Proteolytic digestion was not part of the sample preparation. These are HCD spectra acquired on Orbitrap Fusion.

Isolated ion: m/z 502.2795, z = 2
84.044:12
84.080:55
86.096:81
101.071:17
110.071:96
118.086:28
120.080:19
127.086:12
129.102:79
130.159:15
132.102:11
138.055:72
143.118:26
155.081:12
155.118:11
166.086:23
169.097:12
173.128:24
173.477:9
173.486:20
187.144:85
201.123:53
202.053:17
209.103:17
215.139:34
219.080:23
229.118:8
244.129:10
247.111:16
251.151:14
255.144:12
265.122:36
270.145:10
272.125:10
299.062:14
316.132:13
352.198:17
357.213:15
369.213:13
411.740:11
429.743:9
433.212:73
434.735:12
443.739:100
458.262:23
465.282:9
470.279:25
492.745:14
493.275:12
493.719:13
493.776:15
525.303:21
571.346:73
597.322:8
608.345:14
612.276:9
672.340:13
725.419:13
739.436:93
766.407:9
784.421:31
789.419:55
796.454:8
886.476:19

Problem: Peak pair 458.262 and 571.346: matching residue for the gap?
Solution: Gap of 113.084 observed, consistent with residue mass 113.084 for leucine or isoleucine (L/I).

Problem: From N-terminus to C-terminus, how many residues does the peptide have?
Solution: Number of residues: 9.

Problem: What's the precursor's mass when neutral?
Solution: The neutral mass is 1002.544 Da, from (m/z − 1.00728) × 2.

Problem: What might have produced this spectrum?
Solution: TLKDLPAM(ox)V
Match confidence: high
Alternative assignments: -

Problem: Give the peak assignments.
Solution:
m/z 443.74: b8(2+)
m/z 739.44: b7
m/z 187.14: a2
m/z 86.10: immonium L/I
m/z 433.21: y4
m/z 571.35: b5
m/z 789.42: y7
m/z 84.08: immonium K-NH3
m/z 201.12: y2-CH4SO
m/z 265.12: y2
m/z 215.14: b2
m/z 118.09: y1
m/z 470.28: prec-CH4SO(2+)
m/z 458.26: b4
m/z 219.08: internal AM(ox)
m/z 886.48: b8
m/z 247.11: y2-H2O
m/z 357.21: internal LKD
m/z 316.13: internal PAM(ox)
m/z 725.42: y7-CH4SO
m/z 369.21: y4-CH4SO
m/z 434.74: b8-H2O(2+)
m/z 169.10: internal PA
m/z 493.28: prec-H2O(2+)
m/z 244.13: internal KD
m/z 597.32: y6-CH4SO
m/z 229.12: internal DL

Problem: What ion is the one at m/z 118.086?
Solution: The ion observed at m/z 118.086 is y1. It represents the last residue (V), charge 1+.